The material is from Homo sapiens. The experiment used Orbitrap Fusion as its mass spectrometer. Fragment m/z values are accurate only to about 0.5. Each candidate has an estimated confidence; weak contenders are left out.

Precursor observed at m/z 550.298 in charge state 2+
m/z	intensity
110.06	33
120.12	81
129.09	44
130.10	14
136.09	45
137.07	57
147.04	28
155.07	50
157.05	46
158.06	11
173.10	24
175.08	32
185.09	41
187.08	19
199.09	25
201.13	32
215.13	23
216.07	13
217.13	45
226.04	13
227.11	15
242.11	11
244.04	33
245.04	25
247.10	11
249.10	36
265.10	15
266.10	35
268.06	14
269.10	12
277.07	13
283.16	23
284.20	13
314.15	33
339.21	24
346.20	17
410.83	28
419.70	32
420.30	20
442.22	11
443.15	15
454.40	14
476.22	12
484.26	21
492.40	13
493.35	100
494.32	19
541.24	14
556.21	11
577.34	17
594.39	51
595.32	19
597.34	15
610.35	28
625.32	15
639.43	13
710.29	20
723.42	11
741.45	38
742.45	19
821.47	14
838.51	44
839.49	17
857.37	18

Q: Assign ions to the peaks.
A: 155.07 [y1 +K[+8.0142]]; 283.16 [y2 +Q]; 493.35 [y4 +PL]; 594.39 [y5 +T]; 741.45 [y6 +F]; 838.51 [y7 +P]; 419.70 [y7++]; 175.08 [b2 +SS]; 137.07 [y1-H2O]; 577.34 [y5-NH3]; 723.42 [y6-H2O]; 821.47 [y7-NH3]; 157.05 [b2-H2O]; 244.04 [b3-H2O]; 147.04 [a2]; 541.24 [p-H2O++]; 120.12 [immonium F]; 494.32 [y4 13C]; 595.32 [y5 13C]; 742.45 [y6 13C]; 839.49 [y7 13C]

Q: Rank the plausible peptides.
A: SSSPFTPLQK[+8.0142] (confidence 99%)

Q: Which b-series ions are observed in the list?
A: b2.